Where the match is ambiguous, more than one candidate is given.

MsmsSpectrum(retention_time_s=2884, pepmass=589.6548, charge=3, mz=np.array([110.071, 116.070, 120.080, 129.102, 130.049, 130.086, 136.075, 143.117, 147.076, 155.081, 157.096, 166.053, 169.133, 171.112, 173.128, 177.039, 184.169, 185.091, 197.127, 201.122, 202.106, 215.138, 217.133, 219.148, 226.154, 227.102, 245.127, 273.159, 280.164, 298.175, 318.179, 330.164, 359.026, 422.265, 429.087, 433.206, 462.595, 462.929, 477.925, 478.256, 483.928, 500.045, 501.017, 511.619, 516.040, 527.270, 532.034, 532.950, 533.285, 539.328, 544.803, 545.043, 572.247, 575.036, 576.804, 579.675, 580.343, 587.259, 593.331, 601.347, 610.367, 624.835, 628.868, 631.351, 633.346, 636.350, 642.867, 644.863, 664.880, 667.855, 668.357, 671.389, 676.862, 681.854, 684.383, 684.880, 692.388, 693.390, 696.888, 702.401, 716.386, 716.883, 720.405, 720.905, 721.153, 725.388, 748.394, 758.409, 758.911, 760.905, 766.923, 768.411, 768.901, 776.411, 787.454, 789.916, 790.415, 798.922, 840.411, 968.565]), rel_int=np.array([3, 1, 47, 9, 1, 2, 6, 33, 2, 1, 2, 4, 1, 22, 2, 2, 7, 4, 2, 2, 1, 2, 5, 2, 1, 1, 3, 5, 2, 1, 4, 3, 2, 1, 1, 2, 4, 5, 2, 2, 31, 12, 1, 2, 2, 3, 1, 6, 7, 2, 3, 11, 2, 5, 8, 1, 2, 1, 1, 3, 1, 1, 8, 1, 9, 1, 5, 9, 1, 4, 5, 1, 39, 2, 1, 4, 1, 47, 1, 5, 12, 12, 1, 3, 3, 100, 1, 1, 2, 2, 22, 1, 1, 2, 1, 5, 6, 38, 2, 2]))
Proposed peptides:
1. AVFPSIVGRPRHQGVM[+15.9949]: very strong, 99%
Precursor error: +0.9 ppm
Bonds covered: 9 of 15
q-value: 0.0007
Precursor neutral mass: 1765.943 Da
Residues whose order the peaks leave open: A1-V2, G8-R9, P10-R11, H12-V15
Fragment ions:
immonium H 110.071
immonium F 120.080
int(VG-28) 129.102
a2 143.117
int(VG) 157.096
y1 166.053
b2 171.112
int(PS) 185.091
y2-64 201.122
int(FP-28) 217.133
int(FP) 245.127
int(PSI-18) 280.164
int(PSI) 298.175
b3 318.179
y13(3+) 483.928
y9(2+) 527.270
y14(3+) 532.950
y14(3+) isotope 533.285
y10-64(2+) 544.803
y10(2+) 576.804
y5 587.259
y11-64(2+) 601.347
int(PSIVGR) 610.367
y11-17(2+) 624.835
y11(2+) 633.346
y12-64(2+) 644.863
y12-18(2+) 667.855
y12-18(2+) isotope 668.357
y12(2+) 676.862
y13-64(2+) 693.390
y13-18(2+) 716.386
y13-18(2+) isotope 716.883
y13(2+) 725.388
y14-64(2+) 766.923
y7-64 776.411
y14-18(2+) 789.916
y14-17(2+) 790.415
y14(2+) 798.922
y7 840.411

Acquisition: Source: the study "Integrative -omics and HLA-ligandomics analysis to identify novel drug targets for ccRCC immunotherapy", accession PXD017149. The specimen is from Homo sapiens. HLA ligandomics of clear cell renal cell carcinoma tumors, paired non-tumor kidney tissue and benign tissues was used to find tumor-exclusive HLA-presented peptides. These were intersected with ccRCC-enriched pathway genes from transcriptomics to propose immunotherapy targets. Conditions of this sample: material: tumor tissue; clinical group: clear cell renal cell carcinoma; extract: HLA class II peptides (Tü39 and L243 immunoprecipitation). No protease was used to prepare these peptides. Fragment spectra were generated by HCD and measured on LTQ Orbitrap.